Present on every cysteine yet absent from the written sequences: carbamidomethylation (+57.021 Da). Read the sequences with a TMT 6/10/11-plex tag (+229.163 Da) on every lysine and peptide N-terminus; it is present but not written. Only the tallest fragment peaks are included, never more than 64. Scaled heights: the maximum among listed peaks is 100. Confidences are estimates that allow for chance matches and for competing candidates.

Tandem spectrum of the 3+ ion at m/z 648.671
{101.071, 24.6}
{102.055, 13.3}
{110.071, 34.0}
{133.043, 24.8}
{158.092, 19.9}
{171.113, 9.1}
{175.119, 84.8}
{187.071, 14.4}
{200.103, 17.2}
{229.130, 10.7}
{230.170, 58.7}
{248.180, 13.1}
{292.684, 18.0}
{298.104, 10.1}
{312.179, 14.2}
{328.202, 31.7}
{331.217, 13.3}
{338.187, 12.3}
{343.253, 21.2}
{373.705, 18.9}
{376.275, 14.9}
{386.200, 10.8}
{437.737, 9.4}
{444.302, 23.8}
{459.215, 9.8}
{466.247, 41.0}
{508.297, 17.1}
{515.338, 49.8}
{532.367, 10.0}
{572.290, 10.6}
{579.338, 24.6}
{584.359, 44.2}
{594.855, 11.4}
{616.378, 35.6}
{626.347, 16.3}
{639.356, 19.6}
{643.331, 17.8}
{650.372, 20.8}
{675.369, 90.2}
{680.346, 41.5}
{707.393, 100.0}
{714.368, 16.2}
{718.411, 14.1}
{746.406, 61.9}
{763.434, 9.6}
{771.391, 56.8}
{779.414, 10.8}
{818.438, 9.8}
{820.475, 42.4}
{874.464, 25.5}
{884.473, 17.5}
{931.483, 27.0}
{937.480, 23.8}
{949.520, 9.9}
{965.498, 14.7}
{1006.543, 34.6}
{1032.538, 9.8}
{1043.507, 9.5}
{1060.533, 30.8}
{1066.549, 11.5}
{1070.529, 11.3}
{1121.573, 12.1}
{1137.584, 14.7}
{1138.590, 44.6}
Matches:
1) ITACAQGELGAALM(+15.99)HR | 99%
Mods: oxidation on M14
Calculated mass: 1942.9920 Da
Matched intensity: 67%
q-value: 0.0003
Observed mass: 1942.991 Da
Stretches of unproven order: none
Assignments: 101.071 Imm-Q | 102.055 Imm-E | 110.071 Imm-H | 133.043 Imm-C(cam) | 158.092 y1-NH3 | 171.113 int LG | 175.119 y1 | 187.071 int GE | 200.103 int AQ | 230.170 whole tag | 312.179 y2 | 343.253 b1 | 386.200 y7(2+) | 444.302 b2 | 459.215 y3 | 508.297 y4-CH4SO | 515.338 b3 | 572.290 y4 | 579.338 y5-CH4SO | 643.331 y5 | 650.372 y6-CH4SO | 675.369 b4 | 707.393 y7-CH4SO | 714.368 y6 | 718.411 a5 | 746.406 b5 | 771.391 y7 | 820.475 y8-CH4SO | 874.464 b6 | 884.473 y8 | 931.483 b7 | 949.520 y9-CH4SO | 1006.543 y10-CH4SO | 1032.538 a8 | 1043.507 b8-NH3 | 1060.533 b8 | 1070.529 y10
Probably co-isolated: TFSDVTGLAR, 2+, precursor 648.36. Ions: 616.378 y6 | 680.346 b4 | 779.414 b5 | 818.438 y8 | 937.480 b7 | 965.498 y9

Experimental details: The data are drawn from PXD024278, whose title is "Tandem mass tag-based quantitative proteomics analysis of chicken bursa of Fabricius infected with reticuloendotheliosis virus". The sample analysed here came from Gallus gallus. Digestion was done with trypsin. Peptides were fragmented with HCD and the spectra were recorded on Q Exactive Plus.